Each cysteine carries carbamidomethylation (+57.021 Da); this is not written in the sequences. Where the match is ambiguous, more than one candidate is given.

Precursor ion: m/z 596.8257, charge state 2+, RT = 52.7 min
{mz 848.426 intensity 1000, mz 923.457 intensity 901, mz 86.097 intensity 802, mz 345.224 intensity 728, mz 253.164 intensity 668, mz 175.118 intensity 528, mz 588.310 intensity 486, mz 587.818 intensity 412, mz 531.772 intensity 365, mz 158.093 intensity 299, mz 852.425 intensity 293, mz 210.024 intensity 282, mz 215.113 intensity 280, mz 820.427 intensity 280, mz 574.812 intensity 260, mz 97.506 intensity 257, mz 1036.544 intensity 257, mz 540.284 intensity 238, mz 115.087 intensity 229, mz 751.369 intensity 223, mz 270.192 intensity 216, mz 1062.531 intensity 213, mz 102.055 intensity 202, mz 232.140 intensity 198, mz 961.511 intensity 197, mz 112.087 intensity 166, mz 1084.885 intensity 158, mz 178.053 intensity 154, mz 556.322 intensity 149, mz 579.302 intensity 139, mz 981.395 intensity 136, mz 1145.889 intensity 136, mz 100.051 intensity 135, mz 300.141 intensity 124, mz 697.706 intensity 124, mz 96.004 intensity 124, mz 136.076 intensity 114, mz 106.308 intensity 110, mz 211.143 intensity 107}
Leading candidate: LRATNYEIGR, probability 0.99
Chemical formula: C51H85N17O16
Bond coverage: 8 of 9
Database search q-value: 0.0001
Measured neutral mass: 1191.637 Da
Residues the ladder does not order: Y6-E7
Peaks accounted for: 86.097 L/I immonium, 102.055 E immonium, 112.087 R-NH3 immonium, 136.076 Y immonium, 158.093 y1-NH3, 175.118 y1, 215.113 y2-NH3, 232.140 y2, 253.164 b2-NH3, 270.192 b2, 345.224 y3, 531.772 y9-NH3 2+, 540.284 y9 2+, 556.322 b5, 587.818 prec-H2O 2+, 588.310 prec-NH3 2+, 751.369 y6, 820.427 a7, 848.426 b7, 852.425 y7, 923.457 y8, 961.511 b8, 1062.531 y9-NH3

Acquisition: Species listed for the study: Leishmania tarentolae and Trypanosoma cruzi cruzi. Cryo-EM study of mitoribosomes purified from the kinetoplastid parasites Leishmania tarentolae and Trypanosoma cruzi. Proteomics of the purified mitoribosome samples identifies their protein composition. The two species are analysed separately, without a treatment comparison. Digestion: trypsin. For these measurements the instrument was Q Exactive.